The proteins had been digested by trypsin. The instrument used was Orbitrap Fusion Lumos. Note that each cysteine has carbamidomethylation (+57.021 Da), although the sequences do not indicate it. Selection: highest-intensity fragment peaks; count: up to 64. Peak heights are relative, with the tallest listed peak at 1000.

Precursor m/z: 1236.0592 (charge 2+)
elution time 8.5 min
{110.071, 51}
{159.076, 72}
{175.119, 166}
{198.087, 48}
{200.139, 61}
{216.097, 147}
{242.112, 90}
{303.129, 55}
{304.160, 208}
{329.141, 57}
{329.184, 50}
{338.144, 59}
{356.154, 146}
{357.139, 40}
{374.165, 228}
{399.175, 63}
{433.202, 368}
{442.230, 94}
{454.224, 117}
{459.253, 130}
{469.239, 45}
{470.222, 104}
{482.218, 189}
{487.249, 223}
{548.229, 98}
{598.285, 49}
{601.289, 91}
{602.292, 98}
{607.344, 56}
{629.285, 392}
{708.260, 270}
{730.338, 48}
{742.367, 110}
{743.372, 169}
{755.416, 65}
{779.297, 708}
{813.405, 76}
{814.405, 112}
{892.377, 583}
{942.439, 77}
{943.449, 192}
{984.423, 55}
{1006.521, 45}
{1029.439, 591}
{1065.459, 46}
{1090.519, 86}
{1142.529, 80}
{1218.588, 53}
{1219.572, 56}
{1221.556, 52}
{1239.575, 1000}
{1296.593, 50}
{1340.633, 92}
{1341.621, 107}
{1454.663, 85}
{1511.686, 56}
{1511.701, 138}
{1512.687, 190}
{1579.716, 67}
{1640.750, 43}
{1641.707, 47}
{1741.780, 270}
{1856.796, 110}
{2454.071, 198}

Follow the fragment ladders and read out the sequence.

Converting the precursor at m/z 1236.0592 (2+) to neutral mass gives 2470.104 Da.

y ladder, starting at 19.018 for water plus a proton, read from the C-terminus:
y1 175.119: +156.101 = R
y2 304.160: +129.041 = E
y3 433.202: +129.042 = E
y4 548.229: +115.027 = D
y5 708.260: +160.031 = C(+57.02)
y6 779.297: +71.037 = A
y7 892.377: +113.080 = L/I
y8 1029.439: +137.062 = H
y9 1142.529: +113.090 = L/I
y10 1239.575: +97.046 = P
y11 1340.633: +101.058 = T
y12 1454.663: +114.030 = N
y13 1511.686: +57.023 = G
y15 1741.780: +230.094 = a gap, perhaps E + T, or M + V
y16 1856.796: +115.016 = D
What remains between the final y ion and the whole peptide (MH+)? 614.32 = an unread stretch

b ladder, starting at 1.007 for a proton, read from the N-terminus:
b2 159.076: +158.069 = a gap, perhaps A + S, or G + T
b4 374.165: +215.089 = a gap, perhaps N + T, or Q + S
b5 487.249: +113.084 = L/I
b7 730.338: +243.089 = a gap, perhaps D + Q, or E + N, or G + W
b ion 1579.716: +849.378 = an unread stretch

b 487.249 plus y 1856.796 differs from the neutral mass plus two protons by 128.07 = Q

Reading, N- to C-terminus: [gap 158.069][gap 215.089]LQD[gap 230.094]GNTPLHLACDEER (unresolved stretches are given as masses). L = Leu or Ile.

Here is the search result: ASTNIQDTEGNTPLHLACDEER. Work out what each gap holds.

Gap 158.069 -> AS (158.069)
Gap 215.089 -> TN (215.091)
Gap 230.094 -> TE (230.090)
Peptide mass: 2470.103 Da (calculated).

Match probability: 99%
What each peak is: 175.119 = y1 +R | 304.160 = y2 +E | 433.202 = y3 +E | 548.229 = y4 +D | 708.260 = y5 +C | 779.297 = y6 +A | 892.377 = y7 +L | 1029.439 = y8 +H | 1142.529 = y9 +L | 1239.575 = y10 +P | 1340.633 = y11 +T | 1454.663 = y12 +N | 1511.686 = y13 +G | 1741.780 = y15 +TE | 1856.796 = y16 +D | 159.076 = b2 +AS | 374.165 = b4 +TN | 487.249 = b5 +I | 730.338 = b7 +QD | 1579.716 = b15 | 1221.556 = y10-H2O | 984.423 = y17-NH3²⁺ | 242.112 = b3-H2O | 356.154 = b4-H2O | 357.139 = b4-NH3 | 469.239 = b5-H2O | 470.222 = b5-NH3 | 598.285 = b6-NH3 | 459.253 = a5 | 198.087 = int TN-H2O | 216.097 = int TN | 303.129 = int STN | 329.184 = int TNI | 482.218 = int HLAC | 110.071 = H immonium